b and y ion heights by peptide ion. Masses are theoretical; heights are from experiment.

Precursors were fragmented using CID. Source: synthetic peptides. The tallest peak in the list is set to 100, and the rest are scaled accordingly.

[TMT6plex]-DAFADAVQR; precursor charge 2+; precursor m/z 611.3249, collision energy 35
```text
175.119 : 2 = y1
303.178 : 1 = y2
345.197 : 13 = b1
402.246 : 1 = y3
416.234 : 6 = b2
473.283 : 100 = y4
563.303 : 9 = b3
588.310 : 4 = y5
634.340 : 6 = b4
659.347 : 4 = y6
749.367 : 100 = b5
806.416 : 7 = y7
820.404 : 17 = b6
877.453 : 16 = y8
919.472 : 17 = b7
1047.531 : 9 = b8
```

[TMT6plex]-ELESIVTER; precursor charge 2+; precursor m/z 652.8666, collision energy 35
```text
252.642 : 2 = y4 2+
304.162 : 5 = y2
309.184 : 1 = y5 2+
352.701 : 4 = y6 2+
359.213 : 59 = b1
405.209 : 8 = y3
472.297 : 29 = b2
473.764 : 4 = y8 2+
504.278 : 13 = y4
601.339 : 77 = b3
617.362 : 9 = y5
688.371 : 62 = b4
704.394 : 78 = y6
801.456 : 100 = b5
833.436 : 34 = y7
900.524 : 100 = b6
946.520 : 72 = y8
1001.572 : 26 = b7
1130.614 : 44 = b8
```

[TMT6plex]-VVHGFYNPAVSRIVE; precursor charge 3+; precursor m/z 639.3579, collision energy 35
```text
247.129 : 3 = y2
283.187 : 16 = b3 2+
311.697 : 26 = b4 2+
329.239 : 3 = b1
385.232 : 51 = b5 2+
428.307 : 14 = b2
435.756 : 19 = y8 2+
466.763 : 24 = b6 2+
492.777 : 2 = y9 2+
516.314 : 10 = y4
523.785 : 89 = b7 2+
565.366 : 18 = b3
572.311 : 13 = b8 2+
574.309 : 3 = y10 2+
603.346 : 24 = y5
607.830 : 18 = b9 2+
622.387 : 9 = b4
657.364 : 11 = b10 2+
676.354 : 2 = y12 2+
700.880 : 3 = b11 2+
702.414 : 33 = y6
744.883 : 1 = y13 2+
769.456 : 14 = b5
773.452 : 17 = y7
778.930 : 7 = b12 2+
835.472 : 29 = b13 2+
870.504 : 100 = y8
885.007 : 28 = b14 2+
932.519 : 10 = b6
984.547 : 22 = y9
1046.562 : 17 = b7
1147.611 : 9 = y10
```

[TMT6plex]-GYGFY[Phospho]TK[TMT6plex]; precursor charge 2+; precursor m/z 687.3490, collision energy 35
```text
287.192 : 33 = b1
376.276 : 82 = y1
434.214 : 5 = y4 2+
450.255 : 63 = b2
462.725 : 2 = y5 2+
477.323 : 20 = y2
507.276 : 34 = b3
544.257 : 15 = y6 2+
654.345 : 55 = b4
720.353 : 17 = y3
867.422 : 31 = y4
897.375 : 18 = b5
924.443 : 100 = y5
998.422 : 33 = b6
1087.506 : 28 = y6
```

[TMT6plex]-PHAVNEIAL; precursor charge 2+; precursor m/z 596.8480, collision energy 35
```text
203.139 : 1 = y2
374.719 : 3 = b5 2+
439.240 : 49 = b6 2+
464.282 : 2 = b2
495.782 : 84 = b7 2+
531.301 : 100 = b8 2+
535.319 : 2 = b3
559.309 : 2 = y5
634.387 : 8 = b4
748.430 : 2 = b5
877.473 : 6 = b6
990.557 : 4 = b7
```

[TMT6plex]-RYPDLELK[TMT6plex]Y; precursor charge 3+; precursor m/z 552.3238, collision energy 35
```text
193.639 : 3 = b1 2+
275.171 : 1 = b2 2+
323.697 : 2 = b3 2+
381.211 : 100 = b4 2+
386.271 : 3 = b1
437.753 : 5 = b5 2+
502.274 : 19 = b6 2+
539.339 : 14 = y2
558.816 : 3 = b7 2+
652.423 : 15 = y3
737.445 : 3 = b8 2+
761.414 : 2 = b4
781.466 : 5 = y4
894.550 : 38 = y5
1003.541 : 2 = b6
1106.630 : 1 = y7
```

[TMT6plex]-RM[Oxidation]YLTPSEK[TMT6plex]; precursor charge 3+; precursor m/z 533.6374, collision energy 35
```text
345.205 : 62 = y4 2+
376.276 : 25 = y1
455.755 : 25 = b5 2+
505.318 : 12 = y2
592.350 : 25 = y3
689.403 : 100 = y4
```

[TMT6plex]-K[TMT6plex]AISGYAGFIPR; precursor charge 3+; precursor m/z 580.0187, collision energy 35
```text
175.119 : 3 = y1
272.172 : 10 = y2
294.218 : 19 = b1 2+
295.176 : 3 = y5 2+
329.736 : 43 = b2 2+
385.256 : 7 = y3
386.278 : 47 = b3 2+
429.794 : 22 = b4 2+
458.305 : 27 = b5 2+
532.324 : 5 = y4
539.837 : 38 = b6 2+
540.795 : 23 = y10 2+
587.428 : 4 = b1
589.346 : 18 = y5
603.866 : 67 = b8 2+
658.465 : 3 = b2
660.383 : 23 = y6
677.400 : 100 = b9 2+
733.942 : 25 = b10 2+
771.549 : 4 = b3
782.469 : 8 = b11 2+
823.446 : 8 = y7
880.468 : 17 = y8
915.603 : 2 = b5
967.500 : 42 = y9
1078.666 : 1 = b6
1080.584 : 6 = y10
1151.621 : 8 = y11
1206.725 : 2 = b8
1353.793 : 2 = b9
```

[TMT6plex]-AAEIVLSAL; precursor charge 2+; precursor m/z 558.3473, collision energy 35
```text
290.171 : 40 = y3
403.255 : 40 = y4
501.287 : 20 = b3
502.324 : 20 = y5
614.371 : 20 = b4
713.440 : 100 = b5
826.524 : 100 = b6
913.556 : 60 = b7
```

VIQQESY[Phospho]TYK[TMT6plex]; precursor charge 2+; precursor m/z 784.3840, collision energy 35
```text
341.218 : 5 = b3
376.276 : 20 = y1
469.277 : 5 = b4
485.728 : 3 = y5 2+
539.339 : 14 = y2
550.249 : 2 = y6 2+
598.320 : 12 = b5
614.278 : 7 = y7 2+
640.387 : 23 = y3
678.308 : 23 = y8 2+
685.352 : 7 = b6
734.850 : 100 = y9 2+
883.416 : 13 = y4
928.381 : 6 = b7
970.448 : 31 = y5
1029.429 : 6 = b8
1099.491 : 3 = y6
1192.492 : 6 = b9
1227.550 : 2 = y7
```